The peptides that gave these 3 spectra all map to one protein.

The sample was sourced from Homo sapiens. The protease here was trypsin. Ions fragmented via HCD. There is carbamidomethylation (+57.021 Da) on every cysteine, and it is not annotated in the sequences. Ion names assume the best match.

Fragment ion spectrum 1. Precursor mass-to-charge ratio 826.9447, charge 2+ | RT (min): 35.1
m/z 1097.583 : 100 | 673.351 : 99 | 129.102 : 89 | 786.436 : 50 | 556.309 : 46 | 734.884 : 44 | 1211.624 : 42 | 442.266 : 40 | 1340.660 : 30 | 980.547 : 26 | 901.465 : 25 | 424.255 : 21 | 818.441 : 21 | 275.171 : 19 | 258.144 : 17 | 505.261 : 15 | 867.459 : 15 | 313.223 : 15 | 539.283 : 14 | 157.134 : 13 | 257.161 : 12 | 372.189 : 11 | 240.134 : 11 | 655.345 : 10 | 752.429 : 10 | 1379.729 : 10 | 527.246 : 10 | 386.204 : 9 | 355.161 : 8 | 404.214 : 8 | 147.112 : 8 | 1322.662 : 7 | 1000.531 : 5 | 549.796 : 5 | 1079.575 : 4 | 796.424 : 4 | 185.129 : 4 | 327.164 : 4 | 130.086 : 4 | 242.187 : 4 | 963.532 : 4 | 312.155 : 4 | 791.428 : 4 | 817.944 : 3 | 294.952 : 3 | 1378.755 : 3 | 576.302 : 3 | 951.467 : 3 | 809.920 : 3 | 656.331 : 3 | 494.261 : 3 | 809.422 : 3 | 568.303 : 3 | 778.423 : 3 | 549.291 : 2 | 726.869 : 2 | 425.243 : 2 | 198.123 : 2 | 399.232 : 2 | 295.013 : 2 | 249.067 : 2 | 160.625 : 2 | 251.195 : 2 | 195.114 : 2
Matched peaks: 147.112 is y1 +K, 275.171 is y2 +Q, 404.214 is y3 +E, 505.261 is y4 +T, 576.302 is y5 +A, 673.351 is y6 +P, 786.436 is y7 +L, 901.465 is y8 +D, 1000.531 is y9 +V, 1097.583 is y10 +P, 549.291 is y10++, 1211.624 is y11 +N, 1340.660 is y12 +E, 734.884 is y13++ +K, 791.428 is y14++ +L, 185.129 is b2 +AL, 313.223 is b3 +K, 442.266 is b4 +E, 556.309 is b5 +N, 752.429 is b7 +PV, 867.459 is b8 +D, 980.547 is b9 +L, 129.102 is y1-H2O, 130.086 is y1-NH3, 257.161 is y2-H2O, 258.144 is y2-NH3, 386.204 is y3-H2O, 655.345 is y6-H2O, 656.331 is y6-NH3, 1079.575 is y10-H2O, 1322.662 is y12-H2O, 424.255 is b4-H2O, 425.243 is b4-NH3, 539.283 is b5-NH3, 157.134 is a2, 817.944 is prec-H2O++, 818.441 is prec-NH3++, 242.187 is internal LK, 312.155 is internal PVD, 372.189 is internal KEN, 527.246 is internal PATEQ
Putative peptide: ALKENPVDLPATEQK (99%)

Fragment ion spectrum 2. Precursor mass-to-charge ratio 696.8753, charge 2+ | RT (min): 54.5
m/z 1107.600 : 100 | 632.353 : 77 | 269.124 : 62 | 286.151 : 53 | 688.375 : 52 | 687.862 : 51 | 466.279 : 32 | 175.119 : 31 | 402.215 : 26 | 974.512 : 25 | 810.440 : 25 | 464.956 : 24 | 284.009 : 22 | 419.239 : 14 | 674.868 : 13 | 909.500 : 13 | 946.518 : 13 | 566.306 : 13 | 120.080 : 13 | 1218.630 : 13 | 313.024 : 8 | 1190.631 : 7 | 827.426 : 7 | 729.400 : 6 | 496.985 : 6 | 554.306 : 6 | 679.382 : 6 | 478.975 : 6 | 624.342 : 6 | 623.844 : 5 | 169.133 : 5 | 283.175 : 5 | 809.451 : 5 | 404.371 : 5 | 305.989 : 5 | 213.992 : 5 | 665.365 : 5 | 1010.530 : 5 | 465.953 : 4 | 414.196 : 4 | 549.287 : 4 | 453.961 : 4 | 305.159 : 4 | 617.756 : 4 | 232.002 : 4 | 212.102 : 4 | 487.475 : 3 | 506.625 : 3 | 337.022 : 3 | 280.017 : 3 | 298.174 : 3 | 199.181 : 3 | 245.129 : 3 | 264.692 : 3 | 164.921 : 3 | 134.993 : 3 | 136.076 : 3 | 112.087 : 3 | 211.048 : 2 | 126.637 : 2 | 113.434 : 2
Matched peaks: 175.119 is y1 +R, 419.239 is y3 +PF, 566.306 is y4 +F, 810.440 is y6 +ML, 909.500 is y7 +V, 1107.600 is y9 +PT, 554.306 is y9++, 632.353 is y10++ +R, 286.151 is b2 +ER, 974.512 is b8, 1218.630 is b10 +PF, 305.159 is y2-NH3, 402.215 is y3-NH3, 549.287 is y4-NH3, 623.844 is y10-NH3++, 269.124 is b2-NH3, 946.518 is a8, 1190.631 is a10, 245.129 is internal ML, 298.174 is internal PTV, 112.087 is immonium R-NH3, 120.080 is immonium F, 624.342 is y10-NH3++ iso1
Putative peptide: ERPTVMLFPFR (99%)

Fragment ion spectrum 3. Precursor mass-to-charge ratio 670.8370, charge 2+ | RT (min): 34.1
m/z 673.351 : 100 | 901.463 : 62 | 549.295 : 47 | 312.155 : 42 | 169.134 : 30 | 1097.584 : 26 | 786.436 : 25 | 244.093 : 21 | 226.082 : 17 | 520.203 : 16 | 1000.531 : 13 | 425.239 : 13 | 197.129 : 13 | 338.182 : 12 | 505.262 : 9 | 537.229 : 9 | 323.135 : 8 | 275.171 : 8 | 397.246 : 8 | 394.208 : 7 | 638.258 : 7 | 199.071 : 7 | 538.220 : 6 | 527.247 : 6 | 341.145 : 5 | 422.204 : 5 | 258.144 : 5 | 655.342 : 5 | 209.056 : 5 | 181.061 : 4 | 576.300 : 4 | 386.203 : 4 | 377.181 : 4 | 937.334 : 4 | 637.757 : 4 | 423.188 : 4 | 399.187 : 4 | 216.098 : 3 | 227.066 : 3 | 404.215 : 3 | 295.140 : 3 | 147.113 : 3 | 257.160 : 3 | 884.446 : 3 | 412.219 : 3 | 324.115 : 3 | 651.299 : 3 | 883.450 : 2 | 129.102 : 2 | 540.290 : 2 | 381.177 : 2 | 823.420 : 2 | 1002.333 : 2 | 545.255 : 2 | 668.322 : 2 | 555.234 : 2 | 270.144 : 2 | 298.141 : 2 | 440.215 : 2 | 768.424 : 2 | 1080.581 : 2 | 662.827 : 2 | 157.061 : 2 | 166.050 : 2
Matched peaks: 147.113 is y1 +K, 275.171 is y2 +Q, 404.215 is y3 +E, 505.262 is y4 +T, 576.300 is y5 +A, 673.351 is y6 +P, 786.436 is y7 +L, 901.463 is y8 +D, 1000.531 is y9 +V, 1097.584 is y10 +P, 549.295 is y10++, 244.093 is b2 +EN, 341.145 is b3 +P, 440.215 is b4 +V, 668.322 is b6 +DL, 129.102 is y1-H2O, 257.160 is y2-H2O, 258.144 is y2-NH3, 386.203 is y3-H2O, 655.342 is y6-H2O, 768.424 is y7-H2O, 883.450 is y8-H2O, 540.290 is y10-H2O++, 226.082 is b2-H2O, 227.066 is b2-NH3, 323.135 is b3-H2O, 422.204 is b4-H2O, 423.188 is b4-NH3, 537.229 is b5-H2O, 538.220 is b5-NH3, 651.299 is b6-NH3, 216.098 is a2, 412.219 is a4, 169.134 is internal PV-CO, 197.129 is internal PV, 270.144 is internal PAT, 312.155 is internal PVD, 399.187 is internal PATE, 425.239 is internal PVDL, 527.247 is internal PATEQ, 884.446 is y8-H2O iso1
Putative peptide: ENPVDLPATEQK (99%)

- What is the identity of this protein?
  TERF1-interacting nuclear factor 2 (TINF2, Q9BSI4).

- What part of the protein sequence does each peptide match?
  ERPTVMLFPFR (281-291), ALKENPVDLPATEQK (339-353), ENPVDLPATEQK (342-353).

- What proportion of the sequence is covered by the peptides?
  Coverage by residue: 26 of 451 (6%).